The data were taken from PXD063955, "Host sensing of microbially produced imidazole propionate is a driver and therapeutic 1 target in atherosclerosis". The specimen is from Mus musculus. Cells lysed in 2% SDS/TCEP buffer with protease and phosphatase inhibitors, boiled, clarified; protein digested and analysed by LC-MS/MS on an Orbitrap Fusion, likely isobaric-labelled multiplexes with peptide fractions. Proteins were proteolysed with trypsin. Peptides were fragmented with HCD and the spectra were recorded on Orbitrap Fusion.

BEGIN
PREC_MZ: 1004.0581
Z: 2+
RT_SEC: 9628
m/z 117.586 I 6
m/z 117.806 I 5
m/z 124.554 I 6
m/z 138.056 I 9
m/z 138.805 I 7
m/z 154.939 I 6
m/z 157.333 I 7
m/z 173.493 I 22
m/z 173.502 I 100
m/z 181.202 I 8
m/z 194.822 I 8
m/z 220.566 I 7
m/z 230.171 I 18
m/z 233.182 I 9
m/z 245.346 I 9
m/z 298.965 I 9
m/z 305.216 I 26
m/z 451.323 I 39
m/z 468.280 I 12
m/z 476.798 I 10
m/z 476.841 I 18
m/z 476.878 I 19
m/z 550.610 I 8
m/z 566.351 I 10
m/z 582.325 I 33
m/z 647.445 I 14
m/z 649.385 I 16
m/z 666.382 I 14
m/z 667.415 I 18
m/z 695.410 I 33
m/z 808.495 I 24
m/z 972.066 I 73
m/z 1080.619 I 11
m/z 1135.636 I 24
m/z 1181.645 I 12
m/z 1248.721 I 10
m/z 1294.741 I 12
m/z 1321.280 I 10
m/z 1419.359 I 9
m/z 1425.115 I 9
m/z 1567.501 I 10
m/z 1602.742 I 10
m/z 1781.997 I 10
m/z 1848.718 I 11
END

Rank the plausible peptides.
- [TMTpro]-YNILGTNTIM[Oxidation]DK[TMTpro], probability 99%

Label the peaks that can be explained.
451.32 [y1], 566.35 [y2], 468.28 [b1], 582.33 [b2], 695.41 [b3], 808.50 [b4], 1080.62 [b7], 1294.74 [b9], 649.39 [y3-CH4SO], 1135.64 [y8-CH4SO], 1248.72 [y9-CH4SO], 667.42 [a3], 972.07 [p-CH4SO^2], 305.22 [whole tag]

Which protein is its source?
Heterogeneous nuclear ribonucleoprotein U (Hnrnpu, Q8VEK3), residues 501 to 512.